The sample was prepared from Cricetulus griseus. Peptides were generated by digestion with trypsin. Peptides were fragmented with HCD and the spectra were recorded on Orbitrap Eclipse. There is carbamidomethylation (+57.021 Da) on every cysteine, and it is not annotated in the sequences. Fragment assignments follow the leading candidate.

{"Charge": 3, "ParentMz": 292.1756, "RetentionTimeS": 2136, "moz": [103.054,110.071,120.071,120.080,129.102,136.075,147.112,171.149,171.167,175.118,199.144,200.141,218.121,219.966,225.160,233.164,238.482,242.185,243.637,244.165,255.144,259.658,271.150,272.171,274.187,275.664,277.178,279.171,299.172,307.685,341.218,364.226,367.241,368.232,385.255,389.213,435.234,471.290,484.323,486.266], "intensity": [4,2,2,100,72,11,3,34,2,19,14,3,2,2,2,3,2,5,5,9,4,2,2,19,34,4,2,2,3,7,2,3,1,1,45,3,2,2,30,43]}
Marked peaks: 175.118 y1 +R, 274.187 y2 +V, 389.213 y3 +D, 486.266 y4 +P, 243.637 y4++, 307.685 y5++ +K, 364.226 y6++ +L, 299.172 y5-NH3++, 233.164 a2, 242.185 internal-LK, 120.080 immonium F
Candidate: FLKPDVR, almost certain
Error: -2.6 ppm
Matched intensity: 44%
Precursor neutral mass: 873.505 Da
Residues the ladder does not order: none